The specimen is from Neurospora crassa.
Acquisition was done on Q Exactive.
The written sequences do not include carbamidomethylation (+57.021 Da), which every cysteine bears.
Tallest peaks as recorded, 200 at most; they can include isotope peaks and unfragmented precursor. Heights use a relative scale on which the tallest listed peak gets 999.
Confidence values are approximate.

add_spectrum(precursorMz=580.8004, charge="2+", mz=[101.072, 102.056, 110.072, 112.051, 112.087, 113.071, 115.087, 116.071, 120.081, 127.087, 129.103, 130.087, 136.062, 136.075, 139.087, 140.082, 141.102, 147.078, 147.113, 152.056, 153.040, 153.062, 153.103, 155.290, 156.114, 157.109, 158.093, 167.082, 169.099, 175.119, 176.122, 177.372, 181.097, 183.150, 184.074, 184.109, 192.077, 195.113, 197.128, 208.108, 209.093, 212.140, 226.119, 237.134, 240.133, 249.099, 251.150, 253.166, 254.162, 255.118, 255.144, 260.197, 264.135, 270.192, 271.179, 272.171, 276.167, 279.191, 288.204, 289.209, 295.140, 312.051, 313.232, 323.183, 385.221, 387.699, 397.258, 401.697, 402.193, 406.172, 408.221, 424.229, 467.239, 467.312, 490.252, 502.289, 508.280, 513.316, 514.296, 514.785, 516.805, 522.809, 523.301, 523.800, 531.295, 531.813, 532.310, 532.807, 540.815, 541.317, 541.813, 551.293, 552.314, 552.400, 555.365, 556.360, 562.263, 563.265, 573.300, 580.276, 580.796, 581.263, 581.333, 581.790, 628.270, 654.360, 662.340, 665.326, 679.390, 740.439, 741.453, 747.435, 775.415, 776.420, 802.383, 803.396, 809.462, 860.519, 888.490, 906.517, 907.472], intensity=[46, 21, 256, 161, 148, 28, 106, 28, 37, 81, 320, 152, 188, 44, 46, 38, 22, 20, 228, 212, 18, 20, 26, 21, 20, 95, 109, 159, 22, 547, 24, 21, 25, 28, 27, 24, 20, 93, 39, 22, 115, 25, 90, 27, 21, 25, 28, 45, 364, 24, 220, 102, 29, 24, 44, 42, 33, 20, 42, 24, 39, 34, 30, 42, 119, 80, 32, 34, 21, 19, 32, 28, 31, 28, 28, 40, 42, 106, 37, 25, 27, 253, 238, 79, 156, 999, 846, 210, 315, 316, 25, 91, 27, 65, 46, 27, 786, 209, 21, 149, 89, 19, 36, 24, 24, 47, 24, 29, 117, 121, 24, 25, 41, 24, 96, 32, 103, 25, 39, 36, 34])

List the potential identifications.
RPS(+79.97)GQPGLIR (very high)

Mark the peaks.
y1+ 175.119
y2+ 288.204
y5+ 555.365
y7+ 740.439
b2+ 254.162
y1-H2O+ 157.109
y1-NH3+ 158.093
y2-H2O+ 270.192
y2-NH3+ 271.179
y8-H3PO4+ 809.462
y9-H3PO4+ 906.517
b2-NH3+ 237.134
b3-H3PO4+ 323.183
b7-H3PO4+ 662.340
b8-H3PO4+ 775.415
parent-H3PO4++ 531.813
parent++ 580.796
imm Q 101.072
imm R-NH3 112.087
y1+ isotope 176.122
parent-H3PO4++ isotope 532.310
parent-H3PO4++ 2nd isotope 532.807
y5+ isotope 556.360
y7+ isotope 741.453
b8-H3PO4+ isotope 776.420

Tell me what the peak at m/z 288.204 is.
For m/z 288.204, the assignment is y2+: the last 2 residues (IR), charge 1+.

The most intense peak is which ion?
At m/z 531.813: parent-H3PO4++, corresponding to the whole peptide after loss of phosphoric acid.